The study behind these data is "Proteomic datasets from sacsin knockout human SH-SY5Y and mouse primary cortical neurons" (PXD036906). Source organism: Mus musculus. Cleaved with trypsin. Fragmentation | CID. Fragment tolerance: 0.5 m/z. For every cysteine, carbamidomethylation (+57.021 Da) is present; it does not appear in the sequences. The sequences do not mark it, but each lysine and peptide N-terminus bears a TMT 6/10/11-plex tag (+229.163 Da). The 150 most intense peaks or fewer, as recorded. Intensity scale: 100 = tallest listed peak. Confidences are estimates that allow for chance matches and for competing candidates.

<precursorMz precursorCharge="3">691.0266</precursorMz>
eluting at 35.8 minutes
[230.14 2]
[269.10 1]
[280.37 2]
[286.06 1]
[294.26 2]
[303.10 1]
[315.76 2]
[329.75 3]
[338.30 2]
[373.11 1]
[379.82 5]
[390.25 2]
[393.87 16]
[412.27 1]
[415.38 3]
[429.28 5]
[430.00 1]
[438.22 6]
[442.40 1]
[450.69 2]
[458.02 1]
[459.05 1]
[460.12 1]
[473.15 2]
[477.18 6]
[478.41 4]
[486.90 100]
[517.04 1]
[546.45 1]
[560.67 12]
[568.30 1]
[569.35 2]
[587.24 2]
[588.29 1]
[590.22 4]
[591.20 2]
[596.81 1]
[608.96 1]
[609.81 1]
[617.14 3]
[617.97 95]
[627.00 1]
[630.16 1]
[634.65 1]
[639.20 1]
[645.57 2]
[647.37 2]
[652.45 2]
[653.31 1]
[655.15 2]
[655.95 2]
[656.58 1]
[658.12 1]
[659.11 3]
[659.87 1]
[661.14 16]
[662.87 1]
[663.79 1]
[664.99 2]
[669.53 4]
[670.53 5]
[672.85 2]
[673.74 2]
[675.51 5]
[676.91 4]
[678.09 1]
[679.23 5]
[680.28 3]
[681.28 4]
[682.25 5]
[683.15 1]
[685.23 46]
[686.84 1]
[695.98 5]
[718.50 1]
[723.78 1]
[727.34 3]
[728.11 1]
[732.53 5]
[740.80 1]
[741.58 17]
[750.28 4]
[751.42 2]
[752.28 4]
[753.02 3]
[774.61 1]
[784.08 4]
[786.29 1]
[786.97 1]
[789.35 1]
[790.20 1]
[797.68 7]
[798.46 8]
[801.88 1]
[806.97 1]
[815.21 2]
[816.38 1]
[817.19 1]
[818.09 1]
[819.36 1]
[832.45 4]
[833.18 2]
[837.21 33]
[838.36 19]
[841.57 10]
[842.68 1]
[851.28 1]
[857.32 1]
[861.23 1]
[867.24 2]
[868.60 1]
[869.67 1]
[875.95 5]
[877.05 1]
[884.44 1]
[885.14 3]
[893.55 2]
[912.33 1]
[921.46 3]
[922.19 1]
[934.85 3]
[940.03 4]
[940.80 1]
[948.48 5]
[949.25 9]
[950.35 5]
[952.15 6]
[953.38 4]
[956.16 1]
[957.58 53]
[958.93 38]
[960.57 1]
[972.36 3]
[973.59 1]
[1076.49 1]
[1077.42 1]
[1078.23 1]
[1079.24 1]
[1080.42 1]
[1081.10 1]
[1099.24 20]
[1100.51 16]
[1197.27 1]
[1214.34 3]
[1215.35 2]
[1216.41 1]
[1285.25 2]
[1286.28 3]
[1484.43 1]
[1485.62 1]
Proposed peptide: KAQADFDSCISSQR, 0.99
Chemical formula: C81[13C]8H145N23[15N]2O29S | Calculated mass: 2070.0570 Da | Matched intensity: 56% | Bonds covered: 12 of 13 | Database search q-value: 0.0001 | Protein match: Proline-rich coiled-coil 2B (Prrc2b, F8WHT3) | Location: 828-841 | Protein's organism: Mus musculus | Neutral mass: 2070.058 Da | Residues whose order the peaks leave open: S12-Q13
Fragment annotation:
* 294.26 = b1^2+
* 329.75 = b2^2+
* 393.87 = b3^2+
* 429.28 = b4^2+
* 486.90 = b5^2+
* 560.67 = b6^2+
* 590.22 = y5
* 591.20 = y5 isotope
* 617.97 = b7^2+
* 661.14 = b8^2+
* 685.23 = prec-H2O^3+
* 741.58 = b9^2+
* 750.28 = y6
* 751.42 = y6 isotope
* 797.68 = b10^2+
* 837.21 = y7
* 838.36 = y7 isotope
* 841.57 = b11^2+
* 949.25 = b13^2+
* 952.15 = y8
* 972.36 = b5
* 1099.24 = y9
* 1214.34 = y10
* 1215.35 = y10 isotope